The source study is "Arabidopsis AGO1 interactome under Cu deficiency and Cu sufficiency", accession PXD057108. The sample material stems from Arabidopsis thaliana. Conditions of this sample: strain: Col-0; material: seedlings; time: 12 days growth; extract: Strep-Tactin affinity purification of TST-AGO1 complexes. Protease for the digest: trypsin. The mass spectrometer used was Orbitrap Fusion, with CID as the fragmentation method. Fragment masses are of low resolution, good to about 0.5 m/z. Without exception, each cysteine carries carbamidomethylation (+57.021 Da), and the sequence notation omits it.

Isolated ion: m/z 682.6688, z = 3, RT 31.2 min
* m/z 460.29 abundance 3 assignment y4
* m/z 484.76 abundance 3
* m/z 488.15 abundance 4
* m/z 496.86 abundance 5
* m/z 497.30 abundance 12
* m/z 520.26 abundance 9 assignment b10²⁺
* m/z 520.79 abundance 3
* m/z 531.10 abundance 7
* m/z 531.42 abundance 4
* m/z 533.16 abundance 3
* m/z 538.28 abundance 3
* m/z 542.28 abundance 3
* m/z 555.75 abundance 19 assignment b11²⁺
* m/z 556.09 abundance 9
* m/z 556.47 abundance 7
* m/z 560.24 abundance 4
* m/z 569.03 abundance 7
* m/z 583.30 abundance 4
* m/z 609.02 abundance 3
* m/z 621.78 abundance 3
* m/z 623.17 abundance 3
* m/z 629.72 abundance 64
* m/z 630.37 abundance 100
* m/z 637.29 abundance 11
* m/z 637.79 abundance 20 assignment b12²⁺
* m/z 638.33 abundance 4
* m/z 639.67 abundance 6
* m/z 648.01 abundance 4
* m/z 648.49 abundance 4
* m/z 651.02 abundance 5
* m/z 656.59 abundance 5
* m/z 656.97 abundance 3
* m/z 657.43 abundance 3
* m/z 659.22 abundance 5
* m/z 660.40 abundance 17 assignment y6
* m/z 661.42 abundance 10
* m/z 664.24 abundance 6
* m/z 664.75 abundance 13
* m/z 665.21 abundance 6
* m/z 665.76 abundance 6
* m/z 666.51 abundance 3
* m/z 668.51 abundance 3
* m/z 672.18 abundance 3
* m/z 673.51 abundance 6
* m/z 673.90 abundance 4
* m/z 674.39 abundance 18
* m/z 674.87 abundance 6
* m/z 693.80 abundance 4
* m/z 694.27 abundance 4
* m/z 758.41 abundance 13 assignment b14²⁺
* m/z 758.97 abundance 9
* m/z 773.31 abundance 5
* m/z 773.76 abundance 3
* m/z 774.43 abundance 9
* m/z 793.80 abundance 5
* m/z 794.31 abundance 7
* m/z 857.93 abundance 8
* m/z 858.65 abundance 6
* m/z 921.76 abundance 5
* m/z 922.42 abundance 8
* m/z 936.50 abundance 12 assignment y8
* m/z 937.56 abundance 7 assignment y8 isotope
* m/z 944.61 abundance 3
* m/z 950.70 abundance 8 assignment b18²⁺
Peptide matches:
* TNEKHSEAAAAYIEAQQGK - 0.99
Modifications: none; Calculated mass: 2044.9814 Da; Error: +1.5 ppm; Explained intensity: 19%; Bonds covered: 7 of 18; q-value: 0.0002; Measured neutral mass: 2044.985 Da